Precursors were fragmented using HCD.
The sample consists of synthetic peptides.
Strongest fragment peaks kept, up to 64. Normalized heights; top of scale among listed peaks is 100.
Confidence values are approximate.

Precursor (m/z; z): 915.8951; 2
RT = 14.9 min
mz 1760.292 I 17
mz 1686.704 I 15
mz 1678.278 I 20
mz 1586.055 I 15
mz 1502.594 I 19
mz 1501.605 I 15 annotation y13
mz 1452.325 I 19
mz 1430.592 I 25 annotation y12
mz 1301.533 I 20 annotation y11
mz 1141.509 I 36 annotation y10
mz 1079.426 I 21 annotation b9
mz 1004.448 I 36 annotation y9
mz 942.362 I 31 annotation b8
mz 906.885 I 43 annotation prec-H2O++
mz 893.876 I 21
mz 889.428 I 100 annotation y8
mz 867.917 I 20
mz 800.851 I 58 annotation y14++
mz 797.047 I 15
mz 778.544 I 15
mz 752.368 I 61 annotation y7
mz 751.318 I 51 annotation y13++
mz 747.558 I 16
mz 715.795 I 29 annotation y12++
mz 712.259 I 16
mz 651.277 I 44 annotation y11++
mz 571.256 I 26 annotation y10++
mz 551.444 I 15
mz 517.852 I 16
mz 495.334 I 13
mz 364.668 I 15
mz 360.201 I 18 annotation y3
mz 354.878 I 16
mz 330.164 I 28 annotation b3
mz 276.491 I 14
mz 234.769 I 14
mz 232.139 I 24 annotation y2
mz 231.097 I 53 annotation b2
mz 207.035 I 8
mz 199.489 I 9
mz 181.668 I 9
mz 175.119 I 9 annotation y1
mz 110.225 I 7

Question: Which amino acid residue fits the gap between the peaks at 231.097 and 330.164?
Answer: Subtraction gives 99.067, which matches the residue mass of valine (V) (99.068).

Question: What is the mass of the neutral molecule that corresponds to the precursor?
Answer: The calculation (m/z − 1.00728) × 2 returns 1829.776 Da.

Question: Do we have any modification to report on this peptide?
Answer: Yes: carbamidomethylation on C6.

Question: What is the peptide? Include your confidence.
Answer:
1) TEVAEC[+57.0215]HDHGSTFQGR (confidence 0.99)